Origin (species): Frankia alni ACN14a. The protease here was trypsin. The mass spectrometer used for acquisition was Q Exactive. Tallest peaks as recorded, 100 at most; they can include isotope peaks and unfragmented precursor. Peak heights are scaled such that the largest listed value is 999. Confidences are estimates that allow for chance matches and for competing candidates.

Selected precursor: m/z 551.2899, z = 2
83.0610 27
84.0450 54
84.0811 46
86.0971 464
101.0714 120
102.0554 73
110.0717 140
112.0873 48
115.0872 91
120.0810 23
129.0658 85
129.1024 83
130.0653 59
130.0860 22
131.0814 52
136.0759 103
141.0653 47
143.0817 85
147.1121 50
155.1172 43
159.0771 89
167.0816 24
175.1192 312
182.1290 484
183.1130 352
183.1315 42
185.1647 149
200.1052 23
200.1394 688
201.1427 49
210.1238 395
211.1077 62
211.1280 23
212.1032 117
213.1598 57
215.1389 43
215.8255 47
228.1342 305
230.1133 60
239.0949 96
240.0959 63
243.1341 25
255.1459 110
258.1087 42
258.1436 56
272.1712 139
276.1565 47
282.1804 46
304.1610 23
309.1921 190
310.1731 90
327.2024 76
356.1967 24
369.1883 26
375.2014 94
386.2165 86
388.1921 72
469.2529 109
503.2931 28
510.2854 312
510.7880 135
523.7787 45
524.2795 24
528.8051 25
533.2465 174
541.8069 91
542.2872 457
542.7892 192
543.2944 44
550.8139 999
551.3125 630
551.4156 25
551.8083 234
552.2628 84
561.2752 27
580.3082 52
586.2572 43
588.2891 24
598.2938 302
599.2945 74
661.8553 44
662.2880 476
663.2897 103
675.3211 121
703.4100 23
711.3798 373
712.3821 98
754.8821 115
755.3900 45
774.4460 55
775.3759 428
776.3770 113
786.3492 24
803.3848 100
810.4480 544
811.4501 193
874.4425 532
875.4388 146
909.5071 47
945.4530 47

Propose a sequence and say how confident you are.
QVVIEM[Oxidation]NPR 0.99

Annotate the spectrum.
200.1394 a2 | 810.4480 y7-CH4SO | 874.4425 y7 | 662.2880 y5 | 86.0971 imm(L/I) | 542.2872 p-H2O^2 | 775.3759 y6 | 210.1238 b2-H2O | 711.3798 y6-CH4SO | 175.1192 y1 | 228.1342 b2 | 598.2938 y5-CH4SO | 811.4501 y7-CH4SO M+1 | 542.7892 p-H2O^2 M+1 | 309.1921 b3-H2O | 533.2465 y4 | 185.1647 internal VI-CO | 875.4388 y7 M+1 | 272.1712 y2 | 101.0714 a1 | 212.1032 internal NP | 776.3770 y6 M+1 | 255.1459 y2-NH3 | 469.2529 y4-CH4SO | 663.2897 y5 M+1 | 712.3821 y6-CH4SO M+1 | 310.1731 b3-NH3 | 386.2165 y3 | 327.2024 b3 | 599.2945 y5-CH4SO M+1 | 102.0554 imm(E) | 388.1921 y6^2 | 211.1077 b2-NH3 | 213.1598 internal VI | 84.0450 imm(E-H2O) | 201.1427 a2 M+1 | 112.0873 imm(R-NH3) | 543.2944 p-H2O^2 M+2 | 215.1389 internal IE-CO | 369.1883 y3-NH3 | 243.1341 internal IE | 211.1280 b2-H2O M+1
Probable co-eluting peptide: ASAAQNWAER (2+, m/z 552.26): 159.0771 b2 | 230.1133 b3 | 304.1610 y2 | 375.2014 y3 | 561.2752 y4 | 675.3211 y5 | 945.4530 y8